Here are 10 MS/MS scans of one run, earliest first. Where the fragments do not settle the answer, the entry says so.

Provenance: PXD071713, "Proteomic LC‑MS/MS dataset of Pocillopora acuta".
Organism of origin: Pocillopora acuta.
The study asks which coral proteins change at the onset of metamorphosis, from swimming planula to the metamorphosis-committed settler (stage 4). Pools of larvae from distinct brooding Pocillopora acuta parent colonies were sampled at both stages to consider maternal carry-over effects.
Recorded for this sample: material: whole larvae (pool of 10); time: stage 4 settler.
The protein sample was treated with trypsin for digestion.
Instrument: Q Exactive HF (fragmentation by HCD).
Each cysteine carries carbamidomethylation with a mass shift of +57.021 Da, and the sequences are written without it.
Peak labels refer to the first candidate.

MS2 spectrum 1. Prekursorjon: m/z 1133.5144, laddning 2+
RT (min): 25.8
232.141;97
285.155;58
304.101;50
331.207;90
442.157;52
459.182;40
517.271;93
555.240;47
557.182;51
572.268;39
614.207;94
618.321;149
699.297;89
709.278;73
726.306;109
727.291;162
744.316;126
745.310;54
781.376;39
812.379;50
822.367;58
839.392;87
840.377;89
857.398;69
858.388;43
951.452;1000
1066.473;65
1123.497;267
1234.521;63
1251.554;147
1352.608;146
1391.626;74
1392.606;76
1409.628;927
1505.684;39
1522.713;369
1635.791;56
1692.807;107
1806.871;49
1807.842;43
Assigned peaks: 232.141 (y2), 285.155 (int(NGL)), 331.207 (y3), 442.157 (b5-H2O), 517.271 (y5), 557.182 (b6-NH3), 614.207 (b7-NH3), 618.321 (y6), 726.306 (b8-H2O), 727.291 (b8-NH3), 744.316 (b8), 781.376 (y7), 839.392 (b9-H2O), 840.377 (b9-NH3), 857.398 (b9), 951.452 (y9), 1066.473 (y10), 1123.497 (y11), 1234.521 (y12-NH3), 1251.554 (y12), 1352.608 (y13), 1391.626 (y14-H2O), 1392.606 (y14-NH3), 1409.628 (y14), 1505.684 (y15-NH3), 1522.713 (y15), 1635.791 (y16), 1692.807 (y17), 1806.871 (y18)
Match: GDTGENGLIGTQGDP[Oxidation]GYTGEVGR
Chance of being right: 0.70

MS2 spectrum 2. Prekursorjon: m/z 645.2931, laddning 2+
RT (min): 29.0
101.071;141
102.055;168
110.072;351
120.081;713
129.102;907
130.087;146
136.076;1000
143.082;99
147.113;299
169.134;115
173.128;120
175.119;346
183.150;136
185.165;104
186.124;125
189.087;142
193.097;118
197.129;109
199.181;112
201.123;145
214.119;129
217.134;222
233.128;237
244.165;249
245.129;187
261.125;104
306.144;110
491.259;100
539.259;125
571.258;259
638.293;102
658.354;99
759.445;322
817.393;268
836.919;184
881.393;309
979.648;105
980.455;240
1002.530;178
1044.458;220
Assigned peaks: 101.071 (imm(Q)), 120.081 (imm(F)), 136.076 (imm(Y)), 175.119 (y1), 217.134 (a2), 245.129 (b2), 491.259 (y4), 539.259 (y9-CH4SO^2+), 571.258 (y9^2+), 638.293 (y5), 817.393 (y7-CH4SO), 881.393 (y7), 980.455 (y8-CH4SO), 1044.458 (y8)
Match: FPYGWM[Oxidation]TSQR isolated at M+1
Chance of being right: 0.99
Elemental formula: C59H81N15O16S
Cleavages seen: 6 of 9
Order taken from the database: G4-W5, T7-Q9

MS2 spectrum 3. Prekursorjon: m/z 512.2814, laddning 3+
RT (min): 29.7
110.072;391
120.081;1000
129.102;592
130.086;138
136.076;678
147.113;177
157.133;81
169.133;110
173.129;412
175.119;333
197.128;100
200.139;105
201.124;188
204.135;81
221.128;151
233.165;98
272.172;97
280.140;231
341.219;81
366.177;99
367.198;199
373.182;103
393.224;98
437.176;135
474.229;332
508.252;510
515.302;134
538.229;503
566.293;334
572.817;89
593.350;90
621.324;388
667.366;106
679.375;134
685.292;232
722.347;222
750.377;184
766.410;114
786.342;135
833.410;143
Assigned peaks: 129.102 (y1-H2O), 130.086 (y1-NH3), 136.076 (imm(Y)), 147.113 (y1), 169.133 (b3-H2O^2+), 204.135 (y2), 367.198 (y3), 566.293 (y5), 679.375 (y6), 766.410 (y7)
Match: IKLYSYSLAQYGK isolated at M+1
Chance of being right: 0.99
Elemental formula: C73H112N16O20
Cleavages seen: 6 of 12
Order taken from the database: I1-Y6, A9-Q10

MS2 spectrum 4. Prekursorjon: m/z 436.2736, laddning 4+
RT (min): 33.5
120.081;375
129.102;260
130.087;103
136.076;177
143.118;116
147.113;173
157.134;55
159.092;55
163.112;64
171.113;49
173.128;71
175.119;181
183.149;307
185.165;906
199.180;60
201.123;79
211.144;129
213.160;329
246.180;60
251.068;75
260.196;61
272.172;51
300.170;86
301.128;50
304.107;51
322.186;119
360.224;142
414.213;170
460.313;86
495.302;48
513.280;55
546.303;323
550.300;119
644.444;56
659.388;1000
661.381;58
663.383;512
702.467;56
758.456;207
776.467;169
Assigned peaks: 129.102 (y1-H2O), 130.087 (y1-NH3), 147.113 (y1), 260.196 (y2), 460.313 (y4), 644.444 (y6)
Match: MKEVVKP[Oxidation]GVIAISLIK isolated at M+1
Chance of being right: 0.35
Could also be: M[Oxidation]KEVVKPGVIAISLIK isolated at M+1 (confidence 0.15)

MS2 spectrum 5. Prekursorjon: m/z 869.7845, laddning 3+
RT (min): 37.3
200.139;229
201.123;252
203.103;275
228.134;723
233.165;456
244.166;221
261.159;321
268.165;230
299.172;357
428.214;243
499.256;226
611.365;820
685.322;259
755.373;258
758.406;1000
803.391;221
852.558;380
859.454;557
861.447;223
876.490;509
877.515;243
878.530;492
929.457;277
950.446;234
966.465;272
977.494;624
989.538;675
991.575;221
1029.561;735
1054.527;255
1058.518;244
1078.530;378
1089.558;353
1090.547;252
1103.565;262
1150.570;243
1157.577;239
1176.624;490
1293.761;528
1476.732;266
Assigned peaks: 244.166 (y2), 611.365 (b5), 878.530 (b8), 977.494 (y9), 1078.530 (y10)
Match: RNQLVPVAIQMDYTPDSAVYTPK isolated at M+1
Chance of being right: 0.60

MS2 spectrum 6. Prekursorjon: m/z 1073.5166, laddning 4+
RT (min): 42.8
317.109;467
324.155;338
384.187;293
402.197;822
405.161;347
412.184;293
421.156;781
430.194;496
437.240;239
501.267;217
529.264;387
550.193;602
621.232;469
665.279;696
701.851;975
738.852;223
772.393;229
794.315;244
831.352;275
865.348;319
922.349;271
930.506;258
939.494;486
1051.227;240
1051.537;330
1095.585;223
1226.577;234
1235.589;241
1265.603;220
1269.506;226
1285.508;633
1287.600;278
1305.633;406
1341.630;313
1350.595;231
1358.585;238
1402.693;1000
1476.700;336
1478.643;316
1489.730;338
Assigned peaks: 317.109 (b4), 402.197 (a5), 412.184 (b5-H2O), 430.194 (b5), 701.851 (y11^2+), 930.506 (y7), 1305.633 (y10), 1402.693 (y11), 1489.730 (y12)
Match: SGDGIIIEYSEQGPKLHEN[Deamidated]TIGVM[Oxidation]TNSPPYDFHMLNLR isolated at M+1
Chance of being right: 0.25
Could also be: SGDGIIIEYSEQGPKLHENTIGVM[Oxidation]TN[Deamidated]SPPYDFHMLNLR isolated at M+1 (confidence 0.15); SGDGIIIEYSEQ[Deamidated]GPKLHENTIGVM[Oxidation]TNSPPYDFHMLNLR isolated at M+1 (confidence 0.10); SGDGIIIEYSEQGPKLHENTIGVM[Oxidation]TNSPPYDFHMLNLR isolated at M+2 (confidence 0.10)

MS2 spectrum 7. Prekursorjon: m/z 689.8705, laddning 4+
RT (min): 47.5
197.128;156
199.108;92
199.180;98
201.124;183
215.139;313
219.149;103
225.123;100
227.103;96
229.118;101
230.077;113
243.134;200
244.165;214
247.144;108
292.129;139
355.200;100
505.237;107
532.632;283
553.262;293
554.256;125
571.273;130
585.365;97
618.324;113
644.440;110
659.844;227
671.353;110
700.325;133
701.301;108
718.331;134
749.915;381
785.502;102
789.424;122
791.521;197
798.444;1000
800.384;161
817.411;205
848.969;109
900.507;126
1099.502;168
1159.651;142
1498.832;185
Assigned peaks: 199.108 (int(TP)), 201.124 (int(LS)), 215.139 (a2), 219.149 (int(VF-CO)), 225.123 (b2-H2O), 227.103 (int(PE)), 229.118 (int(LD)), 230.077 (int(DN)), 243.134 (b2), 247.144 (int(VF)), 292.129 (int(QY)), 532.632 (y14^3+), 553.262 (b5-H2O), 571.273 (b5), 644.440 (y6), 700.325 (b6-H2O), 749.915 (y13^2+), 798.444 (y14^2+), 800.384 (b7-NH3), 817.411 (b7), 848.969 (y15^2+), 1159.651 (y10), 1498.832 (y13)
Match: ELDNVFVIETPPELSQYHGILTIK isolated at M+1
Chance of being right: 0.90
Elemental formula: C127H199N29O39
Cleavages seen: 8 of 23
Order taken from the database: E1-L2, D3-V5, F6-V7, I8-E9, P12-L14, S15-H18, G19-K24

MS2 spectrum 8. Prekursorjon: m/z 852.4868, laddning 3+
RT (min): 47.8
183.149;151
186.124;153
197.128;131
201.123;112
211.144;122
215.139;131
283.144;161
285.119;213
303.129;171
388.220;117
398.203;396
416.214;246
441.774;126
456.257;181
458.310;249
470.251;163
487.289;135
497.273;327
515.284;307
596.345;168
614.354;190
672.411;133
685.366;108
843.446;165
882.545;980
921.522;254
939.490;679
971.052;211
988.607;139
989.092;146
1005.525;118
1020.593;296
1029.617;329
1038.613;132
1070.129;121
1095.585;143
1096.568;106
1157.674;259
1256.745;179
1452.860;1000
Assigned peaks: 183.149 (int(PI-CO)), 186.124 (int(GK)), 197.128 (int(PV)), 211.144 (int(PI)), 215.139 (int(TL)), 285.119 (b4-H2O), 303.129 (b4), 388.220 (a5), 398.203 (b5-H2O), 416.214 (b5), 441.774 (y8^2+), 458.310 (y4), 487.289 (a6), 497.273 (b6-H2O), 515.284 (b6), 596.345 (b7-H2O), 614.354 (b7), 672.411 (y6), 882.545 (y8), 921.522 (y17^2+), 971.052 (y18^2+), 1020.593 (y19^2+), 1029.617 (y9), 1070.129 (y20^2+), 1157.674 (y10), 1256.745 (y11), 1452.860 (y13)
Match: SGGTLVVVGM[Oxidation]GKPVVQFPIVDALVR isolated at M+1
Chance of being right: 0.99
Elemental formula: C116H196N30O32S
Cleavages seen: 12 of 24
Order taken from the database: S1-T4, G9-K12, P13-V14, P18-I19, V20-D21, A22-R25

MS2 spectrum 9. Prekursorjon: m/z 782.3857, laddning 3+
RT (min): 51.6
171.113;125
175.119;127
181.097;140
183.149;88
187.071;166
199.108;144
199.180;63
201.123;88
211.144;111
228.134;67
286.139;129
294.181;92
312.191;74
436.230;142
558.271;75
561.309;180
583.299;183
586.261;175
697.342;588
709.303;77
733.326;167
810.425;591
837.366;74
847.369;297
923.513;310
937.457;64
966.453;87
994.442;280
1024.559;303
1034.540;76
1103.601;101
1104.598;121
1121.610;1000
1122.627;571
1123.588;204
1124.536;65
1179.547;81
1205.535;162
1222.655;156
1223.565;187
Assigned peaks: 171.113 (int(AV)), 175.119 (y1), 181.097 (int(TP-H2O)), 187.071 (b2), 199.108 (int(TP)), 228.134 (int(LN)), 286.139 (b3), 294.181 (int(PTL-H2O)), 312.191 (int(PTL)), 436.230 (y3), 558.271 (a5), 561.309 (y9^2+), 583.299 (y4), 586.261 (b5), 697.342 (y5), 733.326 (b6), 810.425 (y6), 847.369 (b7), 923.513 (y7), 994.442 (b8), 1024.559 (y8), 1103.601 (y9-H2O), 1104.598 (y9-H2O isotope), 1121.610 (y9), 1205.535 (b10-H2O), 1222.655 (y10)
Match: DAVYHFNFQTPTLLNFFNR isolated at M+1
Chance of being right: 0.90
Elemental formula: C111H154N28O29
Cleavages seen: 15 of 18
Order taken from the database: D1-A2, Y4-H5, F17-N18

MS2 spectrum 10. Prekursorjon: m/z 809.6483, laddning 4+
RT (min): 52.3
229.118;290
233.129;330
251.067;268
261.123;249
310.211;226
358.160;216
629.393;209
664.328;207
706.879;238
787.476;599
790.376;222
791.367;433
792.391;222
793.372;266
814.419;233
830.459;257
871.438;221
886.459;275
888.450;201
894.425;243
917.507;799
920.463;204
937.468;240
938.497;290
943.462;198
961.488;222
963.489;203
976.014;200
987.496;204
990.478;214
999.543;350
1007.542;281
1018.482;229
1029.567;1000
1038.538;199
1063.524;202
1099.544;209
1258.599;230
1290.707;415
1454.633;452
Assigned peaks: 629.393 (y6), 830.459 (y8), 917.507 (y9), 1099.544 (y20-NH3^2+), 1290.707 (y12)
Match: ATNLEYYYLGFLNYGCPYISNSGLAIQK isolated at M+3
Chance of being right: 0.25
Could also be: ATNLEYYYLGFLNYGCPYLSNSGLAIQK isolated at M+3 (confidence 0.25)